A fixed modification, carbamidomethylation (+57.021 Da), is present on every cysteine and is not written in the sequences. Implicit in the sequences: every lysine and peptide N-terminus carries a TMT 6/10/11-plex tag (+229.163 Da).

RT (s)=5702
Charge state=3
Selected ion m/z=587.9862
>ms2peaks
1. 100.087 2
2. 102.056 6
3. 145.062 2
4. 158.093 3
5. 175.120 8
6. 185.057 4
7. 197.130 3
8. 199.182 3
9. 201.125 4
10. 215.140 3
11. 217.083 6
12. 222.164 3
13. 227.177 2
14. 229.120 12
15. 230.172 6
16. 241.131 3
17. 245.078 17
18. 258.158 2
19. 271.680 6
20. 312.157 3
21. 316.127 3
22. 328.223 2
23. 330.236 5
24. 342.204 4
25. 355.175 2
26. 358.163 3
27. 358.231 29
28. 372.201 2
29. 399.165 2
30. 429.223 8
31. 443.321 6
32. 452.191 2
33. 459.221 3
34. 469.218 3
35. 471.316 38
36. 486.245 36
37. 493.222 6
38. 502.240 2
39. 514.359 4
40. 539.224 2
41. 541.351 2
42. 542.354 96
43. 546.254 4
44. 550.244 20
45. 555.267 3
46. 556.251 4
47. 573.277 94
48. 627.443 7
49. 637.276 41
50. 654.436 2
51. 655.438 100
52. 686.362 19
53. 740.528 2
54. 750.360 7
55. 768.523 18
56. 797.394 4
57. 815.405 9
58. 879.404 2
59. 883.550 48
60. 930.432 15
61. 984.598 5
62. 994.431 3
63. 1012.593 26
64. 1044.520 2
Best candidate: QIALIDEISGGNM[+15.9949]R
Chance of being right: 99%
Calculated mass: 1760.9294 Da; Intensity explained: 92%; Bond coverage: 11 of 13; Species: Desulfitobacterium hafniense; Order taken from the database: G11-M13
Peak assignments:
- 175.12: y1
- 493.22: y4
- 550.24: y5
- 637.28: y6
- 750.36: y7
- 879.40: y8
- 994.43: y9
- 358.23: b1
- 471.32: b2
- 542.35: b3
- 655.44: b4
- 768.52: b5
- 883.55: b6
- 1012.59: b7
- 158.09: y1-NH3
- 258.16: y2-CH4SO
- 372.20: y3-CH4SO
- 429.22: y4-CH4SO
- 486.25: y5-CH4SO
- 573.28: y6-CH4SO
- 686.36: y7-CH4SO
- 815.41: y8-CH4SO
- 930.43: y9-CH4SO
- 330.24: a1
- 443.32: a2
- 514.36: a3
- 627.44: a4
- 740.53: a5
- 984.60: a7
- 145.06: internal-SG
- 199.18: internal-LI-CO
- 201.13: internal-IS
- 217.08: internal-DE-CO
- 227.18: internal-LI
- 229.12: internal-ID
- 245.08: internal-DE
- 316.13: internal-SGGN
- 342.20: internal-LID
- 358.16: internal-IDE
- 102.06: E immonium
- 230.17: intact tag

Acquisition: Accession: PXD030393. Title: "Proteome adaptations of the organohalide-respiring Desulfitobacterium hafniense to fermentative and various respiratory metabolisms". The sample was taken from Desulfitobacterium hafniense DCB-2. Sample details: strain: DCB-2; material: cells; extract: OFF-Gel peptide fraction; fraction: 02. Cleaved with trypsin. Acquisition details: instrument Orbitrap Fusion Lumos, fragmentation HCD.